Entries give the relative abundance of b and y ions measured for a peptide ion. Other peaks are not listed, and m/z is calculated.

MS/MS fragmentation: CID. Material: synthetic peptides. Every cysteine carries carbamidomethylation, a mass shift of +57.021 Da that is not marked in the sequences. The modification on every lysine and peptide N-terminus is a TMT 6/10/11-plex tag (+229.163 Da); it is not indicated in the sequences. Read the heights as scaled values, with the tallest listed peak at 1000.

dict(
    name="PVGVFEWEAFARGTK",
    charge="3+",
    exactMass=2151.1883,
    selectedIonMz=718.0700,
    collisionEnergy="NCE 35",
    peaks=[(327.22, 13, "b1"), (345.73, 25, "y4(2+)"), (376.28, 367, "y1"), (381.25, 25, "y5(2+)"), (426.29, 139, "b2"), (454.78, 63, "y6(2+)"), (477.32, 101, "y2"), (483.31, 165, "b3"), (490.30, 1000, "y7(2+)"), (534.34, 380, "y3"), (554.82, 127, "y8(2+)"), (582.38, 329, "b4"), (647.86, 468, "y9(2+)"), (690.45, 266, "y4"), (729.45, 165, "b5"), (761.48, 89, "y5"), (785.91, 329, "y11(2+)"), (809.93, 165, "b12(2+)"), (835.45, 139, "y12(2+)"), (838.44, 63, "b13(2+)"), (858.49, 658, "b6"), (863.96, 848, "y13(2+)"), (888.97, 114, "b14(2+)"), (908.55, 89, "y6"), (913.49, 279, "y14(2+)"), (979.59, 114, "y7"), (1044.57, 127, "b7"), (1108.63, 51, "y8"), (1173.61, 228, "b8"), (1244.65, 101, "b9"), (1294.71, 63, "y9"), (1391.72, 25, "b10"), (1423.75, 25, "y10"), (1462.76, 13, "b11"), (1570.82, 63, "y11")]
)

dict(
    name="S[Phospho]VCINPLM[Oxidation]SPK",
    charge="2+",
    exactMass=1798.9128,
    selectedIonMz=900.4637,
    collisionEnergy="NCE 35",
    peaks=[(376.28, 230, "y1"), (397.17, 110, "b1"), (473.33, 570, "y2"), (496.24, 30, "b2"), (560.36, 340, "y3"), (572.83, 40, "y8(2+)"), (656.27, 60, "b3"), (707.40, 110, "y4"), (769.35, 310, "b4"), (820.48, 1000, "y5"), (883.39, 830, "b5"), (917.53, 480, "y6"), (980.45, 10, "b6"), (1031.58, 390, "y7"), (1093.53, 140, "b7"), (1144.66, 110, "y8"), (1240.57, 210, "b8"), (1304.69, 110, "y9"), (1327.60, 40, "b9"), (1403.76, 70, "y10"), (1424.65, 20, "b10")]
)

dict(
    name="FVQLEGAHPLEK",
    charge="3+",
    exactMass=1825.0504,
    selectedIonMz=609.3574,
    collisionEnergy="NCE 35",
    peaks=[(358.23, 110, "y4(2+)"), (376.28, 100, "y1"), (377.24, 30, "b1"), (426.76, 80, "y5(2+)"), (476.31, 20, "b2"), (490.79, 190, "y7(2+)"), (505.32, 130, "y2"), (555.31, 40, "y8(2+)"), (556.31, 720, "b8(2+)"), (604.37, 40, "b3"), (618.40, 80, "y3"), (661.38, 40, "b10(2+)"), (675.88, 10, "y10(2+)"), (715.46, 1000, "y4"), (717.45, 60, "b4"), (725.90, 80, "b11(2+)"), (846.49, 130, "b5"), (903.51, 50, "b6"), (974.55, 390, "b7"), (1111.61, 60, "b8")]
)

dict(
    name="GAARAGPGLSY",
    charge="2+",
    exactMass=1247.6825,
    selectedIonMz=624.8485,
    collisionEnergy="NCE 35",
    peaks=[(269.11, 151, "y2"), (287.19, 91, "b1"), (357.22, 91, "b6(2+)"), (358.23, 121, "b2"), (405.74, 30, "b7(2+)"), (429.27, 121, "b3"), (434.25, 242, "b8(2+)"), (446.24, 61, "y9(2+)"), (490.80, 455, "b9(2+)"), (534.31, 1000, "b10(2+)"), (536.27, 182, "y5"), (585.37, 151, "b4"), (593.29, 182, "y6"), (656.40, 61, "b5"), (664.33, 30, "y7"), (713.43, 121, "b6"), (820.43, 61, "y8"), (867.50, 61, "b8"), (891.47, 121, "y9"), (962.51, 121, "y10"), (980.58, 121, "b9")]
)

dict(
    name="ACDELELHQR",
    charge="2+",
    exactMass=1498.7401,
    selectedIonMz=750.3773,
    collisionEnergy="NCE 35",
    peaks=[(301.21, 90, "b1"), (303.18, 30, "y2"), (440.24, 70, "y3"), (461.24, 90, "b2"), (462.75, 10, "y7(2+)"), (553.32, 580, "y4"), (576.26, 1000, "b3"), (599.29, 130, "b8(2+)"), (600.28, 20, "y9(2+)"), (663.32, 240, "b9(2+)"), (682.36, 80, "y5"), (705.31, 520, "b4"), (795.45, 230, "y6"), (818.39, 120, "b5"), (924.49, 840, "y7"), (947.43, 620, "b6"), (1039.52, 70, "y8"), (1060.52, 280, "b7"), (1197.58, 120, "b8"), (1199.55, 200, "y9"), (1325.64, 140, "b9")]
)

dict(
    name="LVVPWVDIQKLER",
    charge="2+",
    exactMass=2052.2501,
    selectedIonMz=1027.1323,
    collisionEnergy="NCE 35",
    peaks=[(343.25, 140, "b1"), (442.32, 370, "b2"), (508.33, 30, "y6(2+)"), (541.39, 460, "b3"), (756.94, 150, "y10(2+)"), (774.50, 20, "y4"), (806.47, 70, "y11(2+)"), (824.52, 40, "b5"), (856.01, 40, "y12(2+)"), (902.56, 30, "y5"), (923.59, 40, "b6"), (940.08, 60, "b12(2+)"), (1015.65, 300, "y6"), (1038.62, 240, "b7"), (1130.67, 70, "y7"), (1151.70, 10, "b8"), (1229.74, 50, "y8"), (1279.76, 10, "b9"), (1415.82, 30, "y9"), (1512.87, 1000, "y10"), (1611.94, 190, "y11"), (1637.02, 10, "b10"), (1711.01, 120, "y12"), (1879.15, 50, "b12")]
)

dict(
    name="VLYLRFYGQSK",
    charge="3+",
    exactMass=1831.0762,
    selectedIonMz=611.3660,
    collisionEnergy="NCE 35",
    peaks=[(188.64, 20, "y1(2+)"), (329.24, 170, "b1"), (376.28, 200, "y1"), (437.79, 160, "b5(2+)"), (442.32, 200, "b2"), (463.31, 330, "y2"), (479.76, 10, "y6(2+)"), (511.32, 30, "b6(2+)"), (557.81, 60, "y7(2+)"), (591.37, 150, "y3"), (592.86, 110, "b7(2+)"), (621.37, 50, "b8(2+)"), (648.39, 440, "y4"), (685.40, 70, "b9(2+)"), (695.89, 310, "y9(2+)"), (718.47, 160, "b4"), (728.91, 100, "b10(2+)"), (752.43, 1000, "y10(2+)"), (811.45, 170, "y5"), (874.57, 10, "b5"), (958.52, 200, "y6"), (1184.70, 20, "b7")]
)